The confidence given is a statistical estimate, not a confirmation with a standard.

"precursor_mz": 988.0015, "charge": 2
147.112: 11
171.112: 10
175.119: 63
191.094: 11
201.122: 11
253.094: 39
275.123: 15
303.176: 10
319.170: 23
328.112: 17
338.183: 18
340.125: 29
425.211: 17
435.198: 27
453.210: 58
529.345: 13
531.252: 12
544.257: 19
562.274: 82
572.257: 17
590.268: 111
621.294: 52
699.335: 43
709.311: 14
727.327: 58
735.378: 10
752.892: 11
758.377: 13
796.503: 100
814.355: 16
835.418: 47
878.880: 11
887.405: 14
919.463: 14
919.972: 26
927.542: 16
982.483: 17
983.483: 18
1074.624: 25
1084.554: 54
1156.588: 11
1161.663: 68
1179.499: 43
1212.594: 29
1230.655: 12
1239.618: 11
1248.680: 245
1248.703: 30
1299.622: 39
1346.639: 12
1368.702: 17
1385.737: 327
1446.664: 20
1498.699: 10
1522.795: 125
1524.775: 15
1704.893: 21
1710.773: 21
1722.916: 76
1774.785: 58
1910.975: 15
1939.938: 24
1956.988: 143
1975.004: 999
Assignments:
175.119: y_1
303.176: y_3
529.345: y_5
796.503: y_8
927.542: y_9
1074.624: y_10
1248.680: y_12
1385.737: y_13
1522.795: y_14
1722.916: y_16
919.463: y_17 2+
253.094: b_2
340.125: b_3
453.210: b_4
590.268: b_5
727.327: b_6
814.355: b_7
1179.499: b_10
1446.664: b_13
1230.655: y_12-H2O
1368.702: y_13-NH3
752.892: y_14-H2O 2+
1704.893: y_16-H2O
435.198: b_4-H2O
572.257: b_5-H2O
709.311: b_6-H2O
425.211: a_4
562.274: a_5
699.335: a_6
1975.004: parent
171.112: int. GI
201.122: int. SL
275.123: int. HH
338.183: int. SLH
919.972: y_17 2+ isotope
Putative peptide: HDSLHHSSFMPGILLGAR
Reliability: high
Lower-ranked matches: none close
Calculated monoisotopic mass: 1973.9894 Da; Error: -0.5 ppm; Protein: 4-hydroxy-tetrahydrodipicolinate reductase (dapB, A0ABY3YY15); Protein positions: 214-231; Organism: Streptomyces rimosus; Precursor neutral mass: 1973.988 Da; Residues whose order the peaks leave open: P11-I13, G16-A17

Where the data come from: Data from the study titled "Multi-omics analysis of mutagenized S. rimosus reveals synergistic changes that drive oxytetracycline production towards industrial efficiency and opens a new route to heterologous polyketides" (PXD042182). The specimen is from Streptomyces rimosus subsp. rimosus. Digest: trypsin. Acquisition instrument: Q Exactive HF. These are deconvoluted peaks, so an ion of higher charge, the precursor included, can appear at its 1+ m/z.